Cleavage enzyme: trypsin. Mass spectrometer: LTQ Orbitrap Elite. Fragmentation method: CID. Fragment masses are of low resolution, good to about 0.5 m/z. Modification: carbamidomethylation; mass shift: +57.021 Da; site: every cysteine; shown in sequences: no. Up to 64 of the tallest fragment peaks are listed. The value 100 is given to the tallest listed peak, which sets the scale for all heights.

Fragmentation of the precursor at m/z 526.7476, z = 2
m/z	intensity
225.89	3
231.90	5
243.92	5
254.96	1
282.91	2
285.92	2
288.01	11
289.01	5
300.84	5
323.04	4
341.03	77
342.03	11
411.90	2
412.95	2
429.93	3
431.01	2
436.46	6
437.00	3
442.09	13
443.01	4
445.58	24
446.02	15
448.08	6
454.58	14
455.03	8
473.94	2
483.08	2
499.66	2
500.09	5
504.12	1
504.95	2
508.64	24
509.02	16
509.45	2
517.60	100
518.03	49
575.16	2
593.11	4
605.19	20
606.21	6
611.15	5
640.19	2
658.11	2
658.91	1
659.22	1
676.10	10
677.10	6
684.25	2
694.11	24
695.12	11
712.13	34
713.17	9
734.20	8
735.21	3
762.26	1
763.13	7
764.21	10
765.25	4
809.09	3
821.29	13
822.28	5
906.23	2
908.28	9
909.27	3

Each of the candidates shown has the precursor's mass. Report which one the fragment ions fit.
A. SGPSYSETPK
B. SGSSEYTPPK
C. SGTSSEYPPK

B

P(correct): 0.99
What each peak is: y2 (243.92); y3 (341.03); y4 (442.09); y5 (605.19); y6 (734.20); y7 (821.29); y8 (908.28); y8(2+) (454.58); b3 (231.90); b5 (448.08); b6 (611.15); b7 (712.13); b8 (809.09); b9 (906.23); y3-18 (323.04); y8-18(2+) (445.58); b5-18 (429.93); b6-18 (593.11); b7-18 (694.11); precursor-18(2+) (517.60); y4 13C (443.01); y5 13C (606.21); b7-18 13C (695.12); b7 13C (713.17); y6 13C (735.21); y7 13C (822.28); y8 13C (909.27)